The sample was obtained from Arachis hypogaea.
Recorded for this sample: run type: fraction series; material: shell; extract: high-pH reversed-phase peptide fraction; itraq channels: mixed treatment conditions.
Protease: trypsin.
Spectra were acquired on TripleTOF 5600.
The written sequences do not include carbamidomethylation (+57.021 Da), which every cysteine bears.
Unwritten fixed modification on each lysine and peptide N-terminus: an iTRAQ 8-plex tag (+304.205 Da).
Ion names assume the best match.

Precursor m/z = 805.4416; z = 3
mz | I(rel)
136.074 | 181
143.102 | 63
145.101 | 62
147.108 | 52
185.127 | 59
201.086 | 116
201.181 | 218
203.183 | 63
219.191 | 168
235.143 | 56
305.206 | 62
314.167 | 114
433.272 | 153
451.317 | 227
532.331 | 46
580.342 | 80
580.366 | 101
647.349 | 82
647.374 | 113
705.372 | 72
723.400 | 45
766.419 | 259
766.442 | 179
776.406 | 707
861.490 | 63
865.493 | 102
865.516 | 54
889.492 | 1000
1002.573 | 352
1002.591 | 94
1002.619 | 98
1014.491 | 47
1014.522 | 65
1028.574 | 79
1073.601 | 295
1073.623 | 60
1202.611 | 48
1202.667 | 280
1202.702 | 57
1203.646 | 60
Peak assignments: 451.317 is y1 +K, 580.366 is y2 +E, 766.419 is y4 +GE, 865.493 is y5 +V, 1028.574 is y6 +Y, 433.272 is b1 +Q, 532.331 is b2 +V, 647.374 is b3 +D, 776.406 is b4 +E, 889.492 is b5 +I, 1002.573 is b6 +L, 1073.623 is b7 +A, 1202.667 is b8 +E, 185.127 is int. LA, 201.086 is int. AE, 136.074 is imm Y
Possible peptides:
1. QVDEILAELAYVGEEK - 0.99
Modified residues: only the fixed ones
Formula: C94[13C]14H176N24[15N]2O35
Monoisotopic mass: 2413.3202 Da
Error: -7.1 ppm
Bonds covered: 13 of 15
Order taken from the database: L9-A10, G13-E14